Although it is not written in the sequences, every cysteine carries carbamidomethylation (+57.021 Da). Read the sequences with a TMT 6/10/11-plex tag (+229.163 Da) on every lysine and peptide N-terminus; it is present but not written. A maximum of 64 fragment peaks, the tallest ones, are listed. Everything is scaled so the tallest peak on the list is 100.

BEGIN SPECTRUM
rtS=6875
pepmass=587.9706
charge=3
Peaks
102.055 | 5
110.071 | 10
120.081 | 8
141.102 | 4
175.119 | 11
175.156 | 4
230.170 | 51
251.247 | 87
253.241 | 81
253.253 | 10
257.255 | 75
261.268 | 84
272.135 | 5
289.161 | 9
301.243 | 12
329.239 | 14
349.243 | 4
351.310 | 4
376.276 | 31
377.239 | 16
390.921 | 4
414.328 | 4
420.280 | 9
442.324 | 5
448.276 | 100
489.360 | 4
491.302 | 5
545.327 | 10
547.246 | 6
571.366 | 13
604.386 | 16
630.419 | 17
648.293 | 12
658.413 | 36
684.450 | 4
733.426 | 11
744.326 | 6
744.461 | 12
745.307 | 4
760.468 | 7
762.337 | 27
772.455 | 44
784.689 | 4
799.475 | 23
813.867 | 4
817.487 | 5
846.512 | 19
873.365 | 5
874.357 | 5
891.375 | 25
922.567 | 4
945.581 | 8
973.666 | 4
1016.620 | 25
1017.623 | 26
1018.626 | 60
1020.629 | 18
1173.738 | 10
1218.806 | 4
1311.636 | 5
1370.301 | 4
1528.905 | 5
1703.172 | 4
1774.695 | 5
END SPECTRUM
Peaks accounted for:
| m/z | ion |
|---|---|
| 448.276 | b2 |
| 230.170 | whole tag |
| 772.455 | b5 |
| 658.413 | b4 |
| 762.337 | y6 |
| 891.375 | y7 |
| 630.419 | a4 |
| 377.239 | b1 |
| 648.293 | y5 |
| 744.461 | a5 |
| 175.119 | y1 |
| 545.327 | b3 |
| 289.161 | y2 |
| 420.280 | a2 |
| 120.081 | imm. F |
| 547.246 | y4 |
| 744.326 | y6-H2O |
| 873.365 | y7-H2O |
| 874.357 | y7-NH3 |
| 102.055 | imm. E |
| 272.135 | y2-NH3 |
| 745.307 | y6-NH3 |
| 349.243 | a1 |
Matches:
- FAPINVENTEENR (0.99)
Elemental formula: C73[13C]4H121N20[15N]O26
Precursor error: +0.2 ppm
Intensity explained: 37%
Neutral mass: 1760.890 Da
Residues the ladder does not order: none

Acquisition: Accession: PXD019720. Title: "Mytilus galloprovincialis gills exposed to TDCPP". Sample: Mytilus galloprovincialis. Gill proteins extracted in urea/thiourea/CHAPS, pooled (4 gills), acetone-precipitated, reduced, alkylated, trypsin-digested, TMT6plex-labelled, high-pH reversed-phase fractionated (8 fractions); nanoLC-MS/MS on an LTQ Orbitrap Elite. The sample: run type: fraction series; material: gills; mixed conditions: control, solvent control (acetone) and TDCPP 10 µg/L at 7 and 28 days; extract: high pH reversed-phase peptide fraction; fraction: fraction 4. Proteolysis was carried out with trypsin. The experiment used LTQ Orbitrap Elite as its mass spectrometer.